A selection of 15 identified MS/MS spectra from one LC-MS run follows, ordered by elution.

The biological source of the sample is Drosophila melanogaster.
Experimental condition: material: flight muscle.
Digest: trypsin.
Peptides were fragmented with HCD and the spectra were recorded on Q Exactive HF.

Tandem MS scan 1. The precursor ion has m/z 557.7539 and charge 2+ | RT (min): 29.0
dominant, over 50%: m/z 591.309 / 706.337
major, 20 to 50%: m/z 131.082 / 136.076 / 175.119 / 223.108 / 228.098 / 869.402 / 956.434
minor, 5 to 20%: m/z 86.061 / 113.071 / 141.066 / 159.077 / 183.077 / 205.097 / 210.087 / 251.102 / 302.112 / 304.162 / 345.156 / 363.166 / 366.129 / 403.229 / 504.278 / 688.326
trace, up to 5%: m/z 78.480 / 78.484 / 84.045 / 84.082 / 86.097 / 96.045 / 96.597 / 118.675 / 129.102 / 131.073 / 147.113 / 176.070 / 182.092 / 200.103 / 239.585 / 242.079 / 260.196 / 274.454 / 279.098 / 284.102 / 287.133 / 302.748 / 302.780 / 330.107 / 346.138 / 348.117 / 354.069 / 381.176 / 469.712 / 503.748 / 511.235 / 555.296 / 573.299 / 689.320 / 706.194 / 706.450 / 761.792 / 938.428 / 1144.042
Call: GTSYDSTVER
Probability: 0.99
Not ruled out: none in contention
Calculated monoisotopic mass: 1113.4938 Da
Error: -0.5 ppm
Residues whose order the peaks leave open: G1-T2
Fragment assignments: 175.119 = y1, 304.162 = y2, 403.229 = y3, 504.278 = y4, 591.309 = y5, 706.337 = y6, 869.402 = y7, 956.434 = y8, 159.077 = b2, 287.133 = y2-NH3, 573.299 = y5-H2O, 688.326 = y6-H2O, 345.156 = y6-NH3++, 938.428 = y8-H2O, 469.712 = y8-H2O++, 141.066 = b2-H2O, 228.098 = b3-H2O, 131.082 = a2, 223.108 = int SY-CO, 251.102 = int SY, 279.098 = int YD, 348.117 = int SYD-H2O, 366.129 = int SYD, 84.045 = immonium E-H2O, 136.076 = immonium Y

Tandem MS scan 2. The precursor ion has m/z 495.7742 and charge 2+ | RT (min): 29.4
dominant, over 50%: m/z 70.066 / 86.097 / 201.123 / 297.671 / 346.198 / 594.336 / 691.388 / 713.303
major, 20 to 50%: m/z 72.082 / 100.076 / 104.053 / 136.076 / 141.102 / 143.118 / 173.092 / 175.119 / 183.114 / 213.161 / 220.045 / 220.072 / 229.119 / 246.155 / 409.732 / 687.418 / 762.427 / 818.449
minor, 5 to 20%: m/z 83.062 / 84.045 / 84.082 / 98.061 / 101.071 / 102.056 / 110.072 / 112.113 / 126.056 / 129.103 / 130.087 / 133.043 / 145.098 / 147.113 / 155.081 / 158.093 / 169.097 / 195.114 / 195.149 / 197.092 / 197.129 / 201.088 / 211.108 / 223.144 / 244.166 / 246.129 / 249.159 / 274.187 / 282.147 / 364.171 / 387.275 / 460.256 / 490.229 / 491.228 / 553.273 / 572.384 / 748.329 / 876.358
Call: EVAPPPQPR
Probability: 0.90
Not ruled out: none in contention
Calculated monoisotopic mass: 989.5294 Da
Error: +4.5 ppm
Residues whose order the peaks leave open: E1-V2, P5-P8
Fragment assignments: 175.119 = y1, 594.336 = y5, 297.671 = y5++, 691.388 = y6, 346.198 = y6++, 762.427 = y7, 229.119 = b2, 158.093 = y1-NH3, 211.108 = b2-H2O, 282.147 = b3-H2O, 102.056 = a1, 201.123 = a2, 141.102 = int AP-CO, 169.097 = int AP, 195.114 = int PP, 70.066 = immonium P, 72.082 = immonium V, 84.045 = immonium E-H2O, 101.071 = immonium Q

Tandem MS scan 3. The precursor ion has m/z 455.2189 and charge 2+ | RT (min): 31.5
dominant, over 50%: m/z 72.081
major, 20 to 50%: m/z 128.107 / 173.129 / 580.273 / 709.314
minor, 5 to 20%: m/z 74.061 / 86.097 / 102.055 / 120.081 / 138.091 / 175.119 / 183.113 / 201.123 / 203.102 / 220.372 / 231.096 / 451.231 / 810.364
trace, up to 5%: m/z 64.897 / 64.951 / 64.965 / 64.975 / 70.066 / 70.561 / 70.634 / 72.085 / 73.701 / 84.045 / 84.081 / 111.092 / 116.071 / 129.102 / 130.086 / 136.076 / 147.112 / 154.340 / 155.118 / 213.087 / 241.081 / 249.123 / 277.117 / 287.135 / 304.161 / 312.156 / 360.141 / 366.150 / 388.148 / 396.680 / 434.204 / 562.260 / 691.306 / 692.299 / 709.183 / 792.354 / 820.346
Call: VTEEFER
Probability: 0.99
Not ruled out: none in contention
Calculated monoisotopic mass: 908.4240 Da
Error: -0.8 ppm
Residues whose order the peaks leave open: none
Fragment assignments: 175.119 = y1, 304.161 = y2, 451.231 = y3, 580.273 = y4, 709.314 = y5, 810.364 = y6, 201.123 = b2, 287.135 = y2-NH3, 434.204 = y3-NH3, 562.260 = y4-H2O, 691.306 = y5-H2O, 792.354 = y6-H2O, 396.680 = y6-H2O++, 183.113 = b2-H2O, 312.156 = b3-H2O, 173.129 = a2, 203.102 = int TE-CO, 213.087 = int TE-H2O, 231.096 = int TE, 249.123 = int EF-CO, 277.117 = int EF, 360.141 = int TEE, 72.081 = immonium V, 74.061 = immonium T, 84.045 = immonium E-H2O, 102.055 = immonium E, 120.081 = immonium F

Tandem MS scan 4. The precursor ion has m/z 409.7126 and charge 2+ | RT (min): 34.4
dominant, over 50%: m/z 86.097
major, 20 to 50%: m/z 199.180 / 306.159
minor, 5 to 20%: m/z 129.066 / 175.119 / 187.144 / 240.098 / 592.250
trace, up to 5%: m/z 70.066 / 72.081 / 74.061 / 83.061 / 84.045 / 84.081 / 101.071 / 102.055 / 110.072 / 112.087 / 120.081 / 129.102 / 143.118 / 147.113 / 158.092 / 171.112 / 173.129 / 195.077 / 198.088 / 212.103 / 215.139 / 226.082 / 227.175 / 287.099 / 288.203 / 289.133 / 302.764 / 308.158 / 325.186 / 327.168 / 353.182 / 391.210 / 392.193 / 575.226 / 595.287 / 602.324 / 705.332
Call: LLGNDMR
Probability: 0.99
Not ruled out: none in contention
Calculated monoisotopic mass: 817.4116 Da
Error: -1.2 ppm
Residues whose order the peaks leave open: G3-D5
Fragment assignments: 175.119 = y1, 306.159 = y2, 592.250 = y5, 705.332 = y6, 227.175 = b2, 158.092 = y1-NH3, 289.133 = y2-NH3, 575.226 = y5-NH3, 199.180 = a2, 143.118 = int LG-CO, 171.112 = int LG, 287.099 = int GND, 86.097 = immonium L/I, 112.087 = immonium R-NH3

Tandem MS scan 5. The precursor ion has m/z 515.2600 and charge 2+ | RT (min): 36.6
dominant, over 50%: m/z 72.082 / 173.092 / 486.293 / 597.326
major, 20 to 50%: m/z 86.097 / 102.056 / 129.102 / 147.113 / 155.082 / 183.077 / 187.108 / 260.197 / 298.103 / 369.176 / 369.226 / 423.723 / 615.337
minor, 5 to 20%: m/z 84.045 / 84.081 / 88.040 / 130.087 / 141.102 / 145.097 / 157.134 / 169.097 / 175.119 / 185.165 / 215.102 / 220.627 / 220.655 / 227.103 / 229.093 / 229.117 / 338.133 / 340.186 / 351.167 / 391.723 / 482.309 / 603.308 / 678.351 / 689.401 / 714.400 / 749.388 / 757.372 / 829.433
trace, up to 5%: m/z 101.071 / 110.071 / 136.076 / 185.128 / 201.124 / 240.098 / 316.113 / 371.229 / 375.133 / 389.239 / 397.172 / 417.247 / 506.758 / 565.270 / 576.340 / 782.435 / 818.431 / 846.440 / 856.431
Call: EADVEPELK
Probability: 0.99
Not ruled out: none in contention
Calculated monoisotopic mass: 1028.5026 Da
Error: +2.8 ppm
Residues whose order the peaks leave open: E1-A2
Fragment assignments: 147.113 = y1, 260.197 = y2, 389.239 = y3, 486.293 = y4, 615.337 = y5, 714.400 = y6, 829.433 = y7, 316.113 = b3, 129.102 = y1-H2O, 130.087 = y1-NH3, 371.229 = y3-H2O, 597.326 = y5-H2O, 183.077 = b2-H2O, 298.103 = b3-H2O, 397.172 = b4-H2O, 102.056 = a1, 173.092 = a2, 187.108 = int DV-CO, 201.124 = int VE-CO, 215.102 = int DV, 227.103 = int EP, 229.117 = int VE, 340.186 = int PEL, 72.082 = immonium V, 84.045 = immonium E-H2O, 84.081 = immonium K-NH3, 86.097 = immonium L/I, 88.040 = immonium D

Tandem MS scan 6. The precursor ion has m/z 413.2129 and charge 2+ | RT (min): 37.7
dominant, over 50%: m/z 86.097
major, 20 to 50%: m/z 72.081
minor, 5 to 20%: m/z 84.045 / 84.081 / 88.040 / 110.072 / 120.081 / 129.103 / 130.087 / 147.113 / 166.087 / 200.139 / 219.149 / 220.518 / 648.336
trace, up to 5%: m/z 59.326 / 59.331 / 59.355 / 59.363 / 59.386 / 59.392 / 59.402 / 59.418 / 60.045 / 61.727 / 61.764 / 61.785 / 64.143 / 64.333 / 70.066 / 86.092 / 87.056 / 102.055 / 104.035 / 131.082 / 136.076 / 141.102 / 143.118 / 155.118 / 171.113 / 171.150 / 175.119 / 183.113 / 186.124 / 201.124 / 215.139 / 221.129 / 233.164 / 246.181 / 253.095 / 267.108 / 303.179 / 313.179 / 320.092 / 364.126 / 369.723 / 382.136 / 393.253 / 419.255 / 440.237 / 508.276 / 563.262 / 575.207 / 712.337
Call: LGM(ox)DFVK
Probability: 0.99
Not ruled out: none in contention
Calculated monoisotopic mass: 824.4102 Da
Error: +1.2 ppm
Residues whose order the peaks leave open: none
Fragment assignments: 147.113 = y1, 246.181 = y2, 393.253 = y3, 508.276 = y4, 712.337 = y6, 171.113 = b2, 129.103 = y1-H2O, 130.087 = y1-NH3, 648.336 = y6-CH4SO, 143.118 = a2, 320.092 = int GM(ox)D, 72.081 = immonium V, 84.081 = immonium K-NH3, 86.097 = immonium L/I, 88.040 = immonium D, 120.081 = immonium F

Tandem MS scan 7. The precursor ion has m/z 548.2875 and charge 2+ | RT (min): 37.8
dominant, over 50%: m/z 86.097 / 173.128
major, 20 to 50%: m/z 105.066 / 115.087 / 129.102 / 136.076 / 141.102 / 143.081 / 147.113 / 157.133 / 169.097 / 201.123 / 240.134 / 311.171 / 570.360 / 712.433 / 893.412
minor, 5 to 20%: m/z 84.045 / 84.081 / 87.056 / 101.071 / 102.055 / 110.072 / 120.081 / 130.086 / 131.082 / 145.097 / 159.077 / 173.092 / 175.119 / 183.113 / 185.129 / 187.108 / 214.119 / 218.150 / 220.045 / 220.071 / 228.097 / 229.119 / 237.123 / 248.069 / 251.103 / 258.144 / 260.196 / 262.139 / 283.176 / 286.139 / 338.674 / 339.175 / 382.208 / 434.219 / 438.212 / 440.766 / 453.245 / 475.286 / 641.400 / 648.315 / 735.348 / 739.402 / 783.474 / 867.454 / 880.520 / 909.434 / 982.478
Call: LDGATYSAVAK
Probability: 0.99
Not ruled out: none in contention
Calculated monoisotopic mass: 1094.5608 Da
Error: -0.3 ppm
Residues whose order the peaks leave open: T5-Y6, S7-V9
Fragment assignments: 147.113 = y1, 218.150 = y2, 475.286 = y5, 739.402 = y7, 867.454 = y9, 982.478 = y10, 229.119 = b2, 286.139 = b3, 129.102 = y1-H2O, 130.086 = y1-NH3, 201.123 = a2, 258.144 = a3, 84.081 = immonium K-NH3, 86.097 = immonium L/I, 136.076 = immonium Y

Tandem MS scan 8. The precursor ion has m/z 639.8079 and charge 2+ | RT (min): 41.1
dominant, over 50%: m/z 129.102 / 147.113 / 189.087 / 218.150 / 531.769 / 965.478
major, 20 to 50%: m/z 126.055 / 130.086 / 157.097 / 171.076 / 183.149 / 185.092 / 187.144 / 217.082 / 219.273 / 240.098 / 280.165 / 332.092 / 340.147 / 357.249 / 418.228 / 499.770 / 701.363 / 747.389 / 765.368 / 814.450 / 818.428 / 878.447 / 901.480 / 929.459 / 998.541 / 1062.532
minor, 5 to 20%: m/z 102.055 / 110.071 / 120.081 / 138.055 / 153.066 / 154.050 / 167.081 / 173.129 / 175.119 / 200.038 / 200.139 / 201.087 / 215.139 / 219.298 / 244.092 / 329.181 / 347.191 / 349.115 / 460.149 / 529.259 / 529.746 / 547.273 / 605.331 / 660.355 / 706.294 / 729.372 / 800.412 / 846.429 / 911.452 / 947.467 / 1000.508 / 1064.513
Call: SEPSLC(cam)TM(ox)PIK
Probability: 0.99
Not ruled out: none in contention
Calculated monoisotopic mass: 1277.5996 Da
Error: +1.3 ppm
Residues whose order the peaks leave open: S1-E2, T7-M8, P9-I10
Fragment assignments: 147.113 = y1, 357.249 = y3, 605.331 = y5, 765.368 = y6, 878.447 = y7, 965.478 = y8, 1062.532 = y9, 531.769 = y9++, 217.082 = b2, 129.102 = y1-H2O, 130.086 = y1-NH3, 701.363 = y6-CH4SO, 814.450 = y7-CH4SO, 901.480 = y8-CH4SO, 947.467 = y8-H2O, 499.770 = y9-CH4SO++, 189.087 = a2, 706.294 = int PSLC(cam)TM(ox), 102.055 = immonium E

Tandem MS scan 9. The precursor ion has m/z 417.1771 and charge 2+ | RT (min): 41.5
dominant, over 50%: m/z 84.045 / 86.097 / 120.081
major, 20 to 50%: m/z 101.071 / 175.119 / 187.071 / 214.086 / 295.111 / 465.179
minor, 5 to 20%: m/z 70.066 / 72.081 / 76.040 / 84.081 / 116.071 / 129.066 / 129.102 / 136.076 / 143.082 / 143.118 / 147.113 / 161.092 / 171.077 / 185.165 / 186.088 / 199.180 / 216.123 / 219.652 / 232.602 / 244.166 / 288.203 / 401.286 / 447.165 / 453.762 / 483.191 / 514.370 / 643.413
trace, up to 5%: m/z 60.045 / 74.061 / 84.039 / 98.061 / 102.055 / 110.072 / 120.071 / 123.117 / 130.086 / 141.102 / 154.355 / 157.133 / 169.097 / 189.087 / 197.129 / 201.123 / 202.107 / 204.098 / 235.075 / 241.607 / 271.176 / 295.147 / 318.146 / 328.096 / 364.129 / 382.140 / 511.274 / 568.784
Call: FM(ox)STFQG
Probability: 0.98
Not ruled out: none in contention
Calculated monoisotopic mass: 832.3425 Da
Error: -3.5 ppm
Residues whose order the peaks leave open: F1-M2
Fragment assignments: 76.040 = y1, 204.098 = y2, 295.111 = b2, 382.140 = b3, 483.191 = b4, 186.088 = y2-H2O, 187.071 = y2-NH3, 318.146 = b3-CH4SO, 364.129 = b3-H2O, 465.179 = b4-H2O, 60.045 = immonium S, 74.061 = immonium T, 84.045 = immonium Q-NH3, 101.071 = immonium Q, 120.081 = immonium F

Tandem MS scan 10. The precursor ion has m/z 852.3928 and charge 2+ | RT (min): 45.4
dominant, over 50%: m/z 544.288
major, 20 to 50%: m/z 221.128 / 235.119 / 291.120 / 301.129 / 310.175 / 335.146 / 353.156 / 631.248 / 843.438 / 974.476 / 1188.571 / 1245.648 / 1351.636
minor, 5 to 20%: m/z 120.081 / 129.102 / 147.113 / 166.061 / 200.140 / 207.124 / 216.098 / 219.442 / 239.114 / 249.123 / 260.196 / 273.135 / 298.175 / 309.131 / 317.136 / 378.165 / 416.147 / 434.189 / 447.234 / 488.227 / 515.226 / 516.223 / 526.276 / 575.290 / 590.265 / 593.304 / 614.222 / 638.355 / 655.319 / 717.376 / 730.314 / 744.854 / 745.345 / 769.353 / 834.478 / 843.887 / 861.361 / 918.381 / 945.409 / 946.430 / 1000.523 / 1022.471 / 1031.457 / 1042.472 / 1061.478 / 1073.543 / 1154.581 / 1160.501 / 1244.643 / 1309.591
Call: NTHYDVMGLEPHYK
Probability: 0.99
Not ruled out: none in contention
Calculated monoisotopic mass: 1702.7773 Da
Error: -3.7 ppm
Residues whose order the peaks leave open: N1-T2
Fragment assignments: 147.113 = y1, 310.175 = y2, 447.234 = y3, 544.288 = y4, 843.438 = y7, 974.476 = y8, 1073.543 = y9, 1188.571 = y10, 1351.636 = y11, 744.854 = y12++, 216.098 = b2, 353.156 = b3, 516.223 = b4, 631.248 = b5, 730.314 = b6, 861.361 = b7, 918.381 = b8, 1031.457 = b9, 1160.501 = b10, 129.102 = y1-H2O, 526.276 = y4-H2O, 655.319 = y5-H2O, 335.146 = b3-H2O, 614.222 = b5-NH3, 488.227 = a4, 843.887 = precursor-NH3++, 207.124 = int PH-CO, 235.119 = int PH, 239.114 = int TH, 273.135 = int HY-CO, 301.129 = int HY, 378.165 = int YDV, 515.226 = int HYDV

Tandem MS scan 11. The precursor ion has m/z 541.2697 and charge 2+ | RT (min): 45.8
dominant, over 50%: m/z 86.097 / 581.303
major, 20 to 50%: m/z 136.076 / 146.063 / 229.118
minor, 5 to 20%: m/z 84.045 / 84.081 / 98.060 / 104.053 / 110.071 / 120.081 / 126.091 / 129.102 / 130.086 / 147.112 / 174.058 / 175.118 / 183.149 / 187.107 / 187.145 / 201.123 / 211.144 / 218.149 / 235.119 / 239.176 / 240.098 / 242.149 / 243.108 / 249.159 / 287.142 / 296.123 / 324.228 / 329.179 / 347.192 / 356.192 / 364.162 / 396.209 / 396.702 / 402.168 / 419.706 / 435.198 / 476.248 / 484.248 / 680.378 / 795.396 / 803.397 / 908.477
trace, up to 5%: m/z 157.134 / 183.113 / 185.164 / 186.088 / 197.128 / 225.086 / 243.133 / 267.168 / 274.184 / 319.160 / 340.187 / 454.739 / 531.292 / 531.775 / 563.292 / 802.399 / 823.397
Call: (ac)-MLDVPHEAK
Probability: 0.99
Not ruled out: none in contention
Calculated monoisotopic mass: 1080.5274 Da
Error: -2.3 ppm
Residues whose order the peaks leave open: none
Fragment assignments: 147.112 = y1, 218.149 = y2, 347.192 = y3, 484.248 = y4, 581.303 = y5, 680.378 = y6, 795.396 = y7, 908.477 = y8, 454.739 = y8++, 174.058 = b1, 287.142 = b2, 402.168 = b3, 129.102 = y1-H2O, 130.086 = y1-NH3, 201.123 = y2-NH3, 329.179 = y3-H2O, 563.292 = y5-H2O, 146.063 = a1, 197.128 = int VP, 229.118 = int LD, 235.119 = int PH, 364.162 = int PHE, 435.198 = int PHEA, 84.045 = immonium E-H2O, 84.081 = immonium K-NH3, 86.097 = immonium L/I, 104.053 = immonium M, 110.071 = immonium H

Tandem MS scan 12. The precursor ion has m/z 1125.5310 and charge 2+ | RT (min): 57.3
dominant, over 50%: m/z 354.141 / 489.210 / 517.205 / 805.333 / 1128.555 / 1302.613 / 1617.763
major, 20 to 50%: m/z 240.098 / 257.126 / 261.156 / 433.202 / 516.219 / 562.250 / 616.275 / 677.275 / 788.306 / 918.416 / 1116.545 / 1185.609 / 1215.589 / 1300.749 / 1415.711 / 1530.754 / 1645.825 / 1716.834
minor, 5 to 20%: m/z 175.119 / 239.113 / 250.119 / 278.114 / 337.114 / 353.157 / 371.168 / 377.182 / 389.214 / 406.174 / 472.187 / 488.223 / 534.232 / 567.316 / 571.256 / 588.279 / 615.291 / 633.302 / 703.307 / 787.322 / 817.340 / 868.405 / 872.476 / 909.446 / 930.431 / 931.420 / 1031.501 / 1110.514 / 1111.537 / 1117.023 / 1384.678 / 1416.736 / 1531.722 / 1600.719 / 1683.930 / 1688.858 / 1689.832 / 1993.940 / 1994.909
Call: QQNYVSDISSPLIQDEGDNK
Probability: 0.99
Not ruled out: none in contention
Calculated monoisotopic mass: 2249.0448 Da
Error: +1.2 ppm
Residues whose order the peaks leave open: S6-D7, G17-D18, N19-K20
Fragment assignments: 261.156 = y2, 433.202 = y4, 562.250 = y5, 677.275 = y6, 805.333 = y7, 918.416 = y8, 1031.501 = y9, 1128.555 = y10, 1215.589 = y11, 1302.613 = y12, 1415.711 = y13, 1617.763 = y15, 1716.834 = y16, 1993.940 = y18, 257.126 = b2, 371.168 = b3, 534.232 = b4, 633.302 = b5, 787.322 = y7-H2O, 788.306 = y7-NH3, 1111.537 = y10-NH3, 239.113 = b2-H2O, 240.098 = b2-NH3, 353.157 = b3-H2O, 354.141 = b3-NH3, 516.219 = b4-H2O, 517.205 = b4-NH3, 615.291 = b5-H2O, 616.275 = b5-NH3, 703.307 = b6-NH3, 930.431 = b8-H2O, 931.420 = b8-NH3, 1117.023 = precursor-NH3++, 250.119 = int NY-CO, 278.114 = int NY, 377.182 = int NYV, 406.174 = int QNY, 567.316 = int PLIQD

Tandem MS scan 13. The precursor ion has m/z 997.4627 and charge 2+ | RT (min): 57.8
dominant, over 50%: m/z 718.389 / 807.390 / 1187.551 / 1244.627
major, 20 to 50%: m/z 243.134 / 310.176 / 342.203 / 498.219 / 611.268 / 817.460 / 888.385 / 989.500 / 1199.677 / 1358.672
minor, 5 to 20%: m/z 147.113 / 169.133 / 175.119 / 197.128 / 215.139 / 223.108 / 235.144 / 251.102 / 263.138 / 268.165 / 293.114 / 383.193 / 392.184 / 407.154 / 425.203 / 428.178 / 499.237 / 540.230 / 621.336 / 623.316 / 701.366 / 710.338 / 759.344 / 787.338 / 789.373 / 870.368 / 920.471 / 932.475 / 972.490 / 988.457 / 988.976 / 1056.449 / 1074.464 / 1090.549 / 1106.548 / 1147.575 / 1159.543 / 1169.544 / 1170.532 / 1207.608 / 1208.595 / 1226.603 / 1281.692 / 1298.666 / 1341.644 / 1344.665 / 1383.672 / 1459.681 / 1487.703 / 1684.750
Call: AGFTSADHTWLPVADDYK
Probability: 0.90
Not ruled out: none in contention
Calculated monoisotopic mass: 1992.9218 Da
Error: -5.5 ppm
Residues whose order the peaks leave open: A1-A6
Fragment assignments: 147.113 = y1, 310.176 = y2, 425.203 = y3, 540.230 = y4, 611.268 = y5, 710.338 = y6, 807.390 = y7, 920.471 = y8, 1106.548 = y9, 1207.608 = y10, 1344.665 = y11, 1459.681 = y12, 787.338 = b8, 888.385 = b9, 1074.464 = b10, 1187.551 = b11, 1383.672 = b13, 1684.750 = b16, 789.373 = y7-H2O, 870.368 = b9-H2O, 1056.449 = b10-H2O, 1169.544 = b11-H2O, 759.344 = a8, 988.457 = precursor-H2O++, 169.133 = int PV-CO, 197.128 = int PV, 268.165 = int PVA, 383.193 = int PVAD, 498.219 = int PVADD
Probable co-eluting peptide: LEVYENPGTGDVPPTFTR (2+), giving 175.119 = y1, 243.134 = b2, 342.203 = b3, 621.336 = y5, 718.389 = y6, 817.460 = y7, 989.500 = y9, 1090.549 = y10, 1147.575 = y11, 1244.627 = y12, 1358.672 = y13

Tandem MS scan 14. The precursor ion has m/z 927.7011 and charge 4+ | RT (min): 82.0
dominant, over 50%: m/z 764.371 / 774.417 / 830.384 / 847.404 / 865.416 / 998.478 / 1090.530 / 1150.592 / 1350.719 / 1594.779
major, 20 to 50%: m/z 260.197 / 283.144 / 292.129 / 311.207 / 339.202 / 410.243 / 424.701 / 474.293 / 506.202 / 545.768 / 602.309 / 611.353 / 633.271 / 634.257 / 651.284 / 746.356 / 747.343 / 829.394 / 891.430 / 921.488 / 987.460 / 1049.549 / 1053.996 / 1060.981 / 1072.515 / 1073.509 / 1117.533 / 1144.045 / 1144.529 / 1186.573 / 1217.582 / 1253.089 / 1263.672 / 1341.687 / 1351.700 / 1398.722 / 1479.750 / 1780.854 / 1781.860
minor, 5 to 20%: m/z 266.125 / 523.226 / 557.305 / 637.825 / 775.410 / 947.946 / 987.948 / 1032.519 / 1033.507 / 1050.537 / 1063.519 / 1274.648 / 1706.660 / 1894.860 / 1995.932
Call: QHQEQLTPAGLAFYQTNWDESLTQFYHDVLK
Probability: 0.99
Not ruled out: none in contention
Calculated monoisotopic mass: 3706.7692 Da
Error: +1.6 ppm
Residues whose order the peaks leave open: Q1-H2, Q3-E4, P8-A9, Y14-Q15, D28-V29, L30-K31
Fragment assignments: 260.197 = y2, 474.293 = y4, 611.353 = y5, 774.417 = y6, 921.488 = y7, 1049.549 = y8, 1150.592 = y9, 1263.672 = y10, 1350.719 = y11, 1479.750 = y12, 1594.779 = y13, 1780.854 = y14, 947.946 = y15++, 1995.932 = y16, 998.478 = y16++, 1144.045 = y18++, 1217.582 = y19++, 1253.089 = y20++, 266.125 = b2, 523.226 = b4, 651.284 = b5, 764.371 = b6, 865.416 = b7, 1033.507 = b9, 1090.530 = b10, 545.768 = b10++, 602.309 = b11++, 1274.648 = b12, 637.825 = b12++, 1032.519 = y8-NH3, 1053.996 = y17-NH3++, 1781.860 = y30-NH3++, 506.202 = b4-NH3, 633.271 = b5-H2O, 634.257 = b5-NH3, 746.356 = b6-H2O, 747.343 = b6-NH3, 847.404 = b7-H2O, 424.701 = b7-NH3++, 1072.515 = b10-H2O, 1073.509 = b10-NH3, 1186.573 = b11-NH3, 292.129 = int YQ, 339.202 = int PAGL, 410.243 = int PAGLA, 557.305 = int PAGLAF

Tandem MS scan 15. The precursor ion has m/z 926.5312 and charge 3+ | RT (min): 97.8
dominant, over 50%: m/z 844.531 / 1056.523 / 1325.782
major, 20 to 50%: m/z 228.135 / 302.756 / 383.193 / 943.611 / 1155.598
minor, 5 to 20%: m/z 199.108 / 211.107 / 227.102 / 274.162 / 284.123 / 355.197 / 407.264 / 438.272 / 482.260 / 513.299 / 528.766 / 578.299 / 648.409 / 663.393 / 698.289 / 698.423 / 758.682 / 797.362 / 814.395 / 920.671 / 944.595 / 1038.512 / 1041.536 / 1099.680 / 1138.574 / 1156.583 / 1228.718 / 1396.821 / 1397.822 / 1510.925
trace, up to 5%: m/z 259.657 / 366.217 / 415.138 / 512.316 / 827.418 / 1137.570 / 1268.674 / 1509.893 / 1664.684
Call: VQLTAGDELEVLIAPEGVVPVLQFLK
Probability: 0.99
Not ruled out: none in contention
Calculated monoisotopic mass: 2776.5626 Da
Error: +3.3 ppm
Residues whose order the peaks leave open: V1-Q2, L3-A5, G6-E8, L9-E10, G17-V18, P20-V21, L22-Q23, F24-K26
Fragment assignments: 407.264 = y3, 648.409 = y5, 844.531 = y7, 943.611 = y8, 1099.680 = y10, 1228.718 = y11, 1325.782 = y12, 663.393 = y12++, 1396.821 = y13, 1509.893 = y14, 228.135 = b2, 513.299 = b5, 814.395 = b8, 1056.523 = b10, 1155.598 = b11, 1268.674 = b12, 259.657 = y4-NH3++, 211.107 = b2-NH3, 797.362 = b8-NH3, 1038.512 = b10-H2O, 1137.570 = b11-H2O, 1138.574 = b11-NH3, 199.108 = int PE-CO, 227.102 = int PE, 284.123 = int PEG, 383.193 = int PEGV, 438.272 = int PVLQ, 482.260 = int PEGVV, 698.423 = int PVLQFL, 1397.822 = y13 M+1